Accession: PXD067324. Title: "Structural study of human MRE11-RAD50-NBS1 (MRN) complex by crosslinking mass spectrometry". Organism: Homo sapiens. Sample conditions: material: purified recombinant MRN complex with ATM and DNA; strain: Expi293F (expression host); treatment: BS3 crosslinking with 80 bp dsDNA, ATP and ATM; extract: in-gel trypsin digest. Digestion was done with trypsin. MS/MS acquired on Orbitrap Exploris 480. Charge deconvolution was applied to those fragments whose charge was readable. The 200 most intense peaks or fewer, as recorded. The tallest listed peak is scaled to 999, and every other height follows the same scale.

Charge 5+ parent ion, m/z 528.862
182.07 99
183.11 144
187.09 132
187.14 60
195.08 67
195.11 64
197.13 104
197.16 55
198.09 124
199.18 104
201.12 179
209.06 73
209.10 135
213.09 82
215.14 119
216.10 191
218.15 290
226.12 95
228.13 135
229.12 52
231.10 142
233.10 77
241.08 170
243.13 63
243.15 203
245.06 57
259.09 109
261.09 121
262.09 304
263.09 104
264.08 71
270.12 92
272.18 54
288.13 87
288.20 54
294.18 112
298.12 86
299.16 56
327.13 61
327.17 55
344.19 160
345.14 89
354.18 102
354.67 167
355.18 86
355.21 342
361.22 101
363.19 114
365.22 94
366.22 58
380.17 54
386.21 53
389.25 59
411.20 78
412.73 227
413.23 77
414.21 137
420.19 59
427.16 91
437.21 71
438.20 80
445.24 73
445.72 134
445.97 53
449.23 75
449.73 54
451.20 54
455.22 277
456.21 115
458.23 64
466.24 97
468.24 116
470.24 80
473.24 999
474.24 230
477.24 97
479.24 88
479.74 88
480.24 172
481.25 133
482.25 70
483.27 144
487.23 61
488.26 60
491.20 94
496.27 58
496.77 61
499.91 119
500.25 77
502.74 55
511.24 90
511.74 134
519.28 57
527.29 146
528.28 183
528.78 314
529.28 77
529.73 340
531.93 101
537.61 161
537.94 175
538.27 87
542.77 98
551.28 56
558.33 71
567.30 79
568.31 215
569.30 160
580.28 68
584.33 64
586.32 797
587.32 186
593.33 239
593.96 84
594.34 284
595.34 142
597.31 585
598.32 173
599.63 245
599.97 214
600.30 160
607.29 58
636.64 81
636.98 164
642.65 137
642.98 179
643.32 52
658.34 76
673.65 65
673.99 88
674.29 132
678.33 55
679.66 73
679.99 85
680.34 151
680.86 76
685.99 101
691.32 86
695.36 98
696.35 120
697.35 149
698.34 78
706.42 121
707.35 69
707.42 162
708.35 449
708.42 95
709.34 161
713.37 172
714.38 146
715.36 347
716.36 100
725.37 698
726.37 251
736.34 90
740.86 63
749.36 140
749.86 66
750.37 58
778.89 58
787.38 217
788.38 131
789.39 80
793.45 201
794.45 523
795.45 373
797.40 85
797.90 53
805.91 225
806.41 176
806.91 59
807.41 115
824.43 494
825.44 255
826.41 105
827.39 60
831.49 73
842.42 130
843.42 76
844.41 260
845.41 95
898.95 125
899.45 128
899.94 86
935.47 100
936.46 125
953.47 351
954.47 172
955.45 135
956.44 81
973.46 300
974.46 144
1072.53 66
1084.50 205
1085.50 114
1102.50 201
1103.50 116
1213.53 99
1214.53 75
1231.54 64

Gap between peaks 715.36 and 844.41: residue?
For a gap of 129.05, the match is glutamate (E), with residue mass 129.04.

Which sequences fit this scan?
KNTELEEWLRQEMEVQNQHAK 99%

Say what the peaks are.
int. NT-H2O (198.09), y2-NH3 (201.12), int. HA (209.10), int. TE-H2O (213.09), int. EL-CO (215.14), int. NT (216.10), y2 (218.15), b2-NH3 (226.12), int. VQ (228.13), int. EV (229.12), int. TE (231.10), int. EM-CO (233.10), int. EE-H2O (241.08), int. EL (243.13), b2 (243.15), int. EE (259.09), int. EM (261.09), y5^2 (299.16), int. NTE-H2O (327.13), b3-NH3 (327.17), b3 (344.19), int. NTE (345.14), y6-NH3^2 (354.67), y6-NH3^2 M+1 (355.18), y3 (355.21), y6^2 (363.19), int. NQH (380.17), y7^2 (412.73), y7^2 M+1 (413.23), int. RQE (414.21), a4 (445.24), int. NQHA (451.20), b4-H2O (455.22), b4-NH3 (456.21), int. NTEL (458.23), y4-NH3 (466.24), y8-H2O^2 (468.24), int. VQNQ (470.24), b4 (473.24), b4 M+1 (474.24), y8^2 (477.24), y4 (483.27), y12^3 (499.91), y12^3 M+1 (500.25), int. LRQE (527.29), y13^3 (537.61), y13^3 M+1 (537.94), y13^3 M+2 (538.27), y9^2 (542.77), a5 (558.33), b5-H2O (568.31), b5-NH3 (569.30), y5-NH3 (580.28), int. WLRQ (584.33), b5 (586.32), b5 M+1 (587.32), y5 (597.31), y5 M+1 (598.32), y14^3 (599.63), y14^3 M+1 (599.97), y14^3 M+2 (600.30), y10^2 (607.29), y15^3 (642.65), y15^3 M+1 (642.98), y15^3 M+2 (643.32), b6-H2O (697.35), b6-NH3 (698.34), y6-NH3 (708.35), y6-NH3 M+1 (709.34), b6 (715.36), b6 M+1 (716.36), y6 (725.37), y6 M+1 (726.37), y12-NH3^2 (740.86), y12^2 (749.36), y12^2 M+1 (749.86), y12^2 M+2 (750.37), b12^2 (778.89), y13-NH3^2 (797.40), y13-NH3^2 M+1 (797.90), y13^2 (805.91), y13^2 M+1 (806.41), y13^2 M+2 (806.91), y7 (824.43), y7 M+1 (825.44), b7 (844.41), b7 M+1 (845.41), y14^2 (898.95), y14^2 M+1 (899.45), y8-H2O (935.47), y8-NH3 (936.46)

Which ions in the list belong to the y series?
y2, y3, y4, y5, y6, y7, y8, y9, y10, y12, y13, y14 and y15.

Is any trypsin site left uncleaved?
2 (after K1 and R10).

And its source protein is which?
Nibrin (NBN, O60934), residues 715 to 735.